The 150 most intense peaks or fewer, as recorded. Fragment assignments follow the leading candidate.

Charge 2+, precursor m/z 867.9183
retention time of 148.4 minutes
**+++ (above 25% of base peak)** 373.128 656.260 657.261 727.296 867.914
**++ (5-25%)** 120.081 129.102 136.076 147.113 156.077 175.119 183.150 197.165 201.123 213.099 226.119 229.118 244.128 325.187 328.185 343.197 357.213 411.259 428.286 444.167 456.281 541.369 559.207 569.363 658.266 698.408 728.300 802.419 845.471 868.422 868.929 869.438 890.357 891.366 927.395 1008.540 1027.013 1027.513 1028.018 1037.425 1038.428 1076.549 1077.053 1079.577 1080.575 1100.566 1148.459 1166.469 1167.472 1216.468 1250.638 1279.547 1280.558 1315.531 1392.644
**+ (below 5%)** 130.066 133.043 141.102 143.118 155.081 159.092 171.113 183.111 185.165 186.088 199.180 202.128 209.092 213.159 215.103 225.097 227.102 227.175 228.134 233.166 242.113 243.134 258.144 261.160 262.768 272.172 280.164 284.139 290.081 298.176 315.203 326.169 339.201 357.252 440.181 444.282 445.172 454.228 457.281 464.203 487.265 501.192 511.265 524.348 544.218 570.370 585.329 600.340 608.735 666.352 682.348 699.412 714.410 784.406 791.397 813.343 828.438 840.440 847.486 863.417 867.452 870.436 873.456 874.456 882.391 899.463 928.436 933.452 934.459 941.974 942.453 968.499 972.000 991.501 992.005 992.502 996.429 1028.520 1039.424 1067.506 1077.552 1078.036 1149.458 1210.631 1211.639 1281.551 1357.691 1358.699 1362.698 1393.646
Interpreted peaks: 656.260 is y5; 373.128 is y3; 727.296 is y6; 657.261 is y5 isotope; 867.914 is precursor++; 156.077 is y1; 868.422 is precursor++ isotope; 1166.469 is y9; 244.128 is b2; 456.281 is b4; 213.099 is y2; 1037.425 is y8; 890.357 is y7; 1167.472 is y9 isotope; 343.197 is b3; 1279.547 is y10; 569.363 is b5; 868.929 is precursor++ 2nd isotope; 1079.577 is b9; 728.300 is y6 isotope; 1038.428 is y8 isotope; 1280.558 is y10 isotope; 226.119 is b2-H2O; 541.369 is a5; 428.286 is a4; 444.167 is int(PWC(+57.02)); 120.081 is immonium F; 1008.540 is b8; 1080.575 is b9 isotope; 845.471 is b7; 325.187 is b3-H2O; 328.185 is int(DVL); 658.266 is y5 2nd isotope; 891.366 is y7 isotope; 136.076 is immonium Y; 869.438 is precursor++ 3rd isotope; 1148.459 is y9-H2O; 698.408 is b6; 1392.644 is y11; 559.207 is y4; 1281.551 is y10 2nd isotope; 501.192 is int(PWC(+57.02)G); 1393.646 is y11 isotope; 1039.424 is y8 2nd isotope; 440.181 is int(EFY); 326.169 is b3-NH3; 199.180 is int(LI-CO); 699.412 is b6 isotope; 1149.458 is y9-H2O isotope; 570.370 is b5 isotope; 1362.698 is b11; 243.134 is int(IE); 215.103 is int(DV); 133.043 is immonium C(cam); 991.501 is b8-NH3; 185.165 is int(VL-CO); 457.281 is b4 isotope; 992.502 is b8-NH3 isotope; 828.438 is b7-NH3; 315.203 is a3; 284.139 is int(PW); 227.175 is int(LI); 227.102 is b2-NH3; 213.159 is int(VL); 159.092 is immonium W; 445.172 is int(PWC(+57.02)) isotope
Likeliest peptide: KDVLIEFYAPWC(+57.02)GH
Estimated confidence: 99%
PTMs: carbamidomethylation on C12; Chemical formula: C82H115N19O21S; Calculated mass: 1733.8236 Da; Precursor mass error: -0.9 ppm; Matched intensity: 69%; Observed mass: 1733.822 Da; Order not shown by the fragments: K1-D2

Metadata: Species sampled: Homo sapiens. Sample conditions: strain: LoVo. The peptide ions were fragmented by HCD.